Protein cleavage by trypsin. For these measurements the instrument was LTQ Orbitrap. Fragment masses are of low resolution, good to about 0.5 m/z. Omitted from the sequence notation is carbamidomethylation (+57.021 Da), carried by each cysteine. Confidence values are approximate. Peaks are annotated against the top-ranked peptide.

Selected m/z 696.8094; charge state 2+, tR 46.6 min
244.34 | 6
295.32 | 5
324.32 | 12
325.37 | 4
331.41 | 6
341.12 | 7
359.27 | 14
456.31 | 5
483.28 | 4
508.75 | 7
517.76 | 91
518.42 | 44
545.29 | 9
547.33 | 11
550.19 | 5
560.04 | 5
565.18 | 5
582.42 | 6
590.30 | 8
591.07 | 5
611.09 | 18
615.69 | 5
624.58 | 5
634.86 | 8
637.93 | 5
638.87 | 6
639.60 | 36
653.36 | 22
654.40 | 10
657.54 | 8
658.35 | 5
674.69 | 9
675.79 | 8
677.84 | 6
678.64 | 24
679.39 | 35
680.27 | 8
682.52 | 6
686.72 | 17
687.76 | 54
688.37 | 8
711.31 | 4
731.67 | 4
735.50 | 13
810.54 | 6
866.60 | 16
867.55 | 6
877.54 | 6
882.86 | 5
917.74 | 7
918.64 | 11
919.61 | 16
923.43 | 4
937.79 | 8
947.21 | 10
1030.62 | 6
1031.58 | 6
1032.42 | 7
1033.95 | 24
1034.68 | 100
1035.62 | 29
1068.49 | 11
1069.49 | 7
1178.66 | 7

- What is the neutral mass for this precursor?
  In daltons, 1391.604, from (m/z − 1.00728) × 2.

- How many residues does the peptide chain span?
  It has 12 residues.

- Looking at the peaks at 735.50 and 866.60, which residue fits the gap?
  The residue mass of methionine (M) is 131.04, which matches the gap of 131.10.

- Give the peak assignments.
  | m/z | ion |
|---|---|
| 735.50 | y6 |
| 866.60 | y7 +M |
| 937.79 | y8 +A |
| 1034.68 | y9 +P |
| 517.76 | y9^2+ |
| 611.09 | y10^2+ +W |
| 639.60 | y11^2+ +G |
| 359.27 | b3 +DGW |
| 456.31 | b4 +P |
| 1068.49 | b9 |
| 919.61 | y8-H2O |
| 331.41 | a3 |
| 687.76 | precursor-H2O^2+ |
| 867.55 | y7 M+1 |
| 1035.62 | y9 M+1 |
| 1069.49 | b9 M+1 |

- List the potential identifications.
  1. DGWPAMCIHGDK(+6) | 0.99

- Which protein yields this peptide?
  Probable ATP-dependent RNA helicase DDX17 (Ddx17, Q501J6), residues 362 to 373.

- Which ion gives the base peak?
  The peak at m/z 1034.68 belongs to y9, i.e. the last 9 residues (PAMCIHGDK), charge 1+.

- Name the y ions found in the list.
  y6, y7, y8, y9, y10 and y11.

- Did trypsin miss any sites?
  Zero.